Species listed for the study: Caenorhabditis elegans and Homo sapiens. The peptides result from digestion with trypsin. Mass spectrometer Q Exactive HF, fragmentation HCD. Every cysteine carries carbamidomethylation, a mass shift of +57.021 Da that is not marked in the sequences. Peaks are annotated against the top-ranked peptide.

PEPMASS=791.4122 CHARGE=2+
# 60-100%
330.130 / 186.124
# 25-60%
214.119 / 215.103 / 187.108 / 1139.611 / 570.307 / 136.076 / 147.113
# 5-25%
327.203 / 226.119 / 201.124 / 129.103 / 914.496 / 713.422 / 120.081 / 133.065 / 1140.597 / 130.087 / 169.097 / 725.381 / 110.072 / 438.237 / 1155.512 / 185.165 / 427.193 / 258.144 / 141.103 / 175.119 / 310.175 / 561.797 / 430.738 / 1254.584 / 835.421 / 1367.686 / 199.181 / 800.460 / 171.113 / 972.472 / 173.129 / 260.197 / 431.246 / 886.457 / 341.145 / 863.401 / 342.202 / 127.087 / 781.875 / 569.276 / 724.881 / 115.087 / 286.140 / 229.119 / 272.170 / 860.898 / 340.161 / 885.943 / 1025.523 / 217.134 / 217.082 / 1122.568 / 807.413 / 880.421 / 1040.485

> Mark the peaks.
330.130 [b3]; 215.103 [b2]; 187.108 [a2]; 1139.611 [y10]; 570.307 [y10++]; 147.113 [y1]; 226.119 [internal PQ]; 201.124 [internal DL-CO]; 129.103 [y1-H2O]; 914.496 [y8]; 713.422 [y6]; 130.087 [y1-NH3]; 725.381 [y13-NH3++]; 427.193 [internal PQNS]; 561.797 [y10-NH3++]; 800.460 [y7]; 260.197 [y2]; 341.145 [internal PNE]; 229.119 [internal DL]; 340.161 [internal PQN]; 1025.523 [y9-NH3]

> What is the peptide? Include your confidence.
DVDLPQNSPNELLK
Match probability: 0.99

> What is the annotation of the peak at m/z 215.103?
The peak at m/z 215.103 belongs to b2, i.e. the first 2 residues (DV), charge 1+.

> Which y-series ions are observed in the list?
y1, y2, y6, y7, y8 and y10.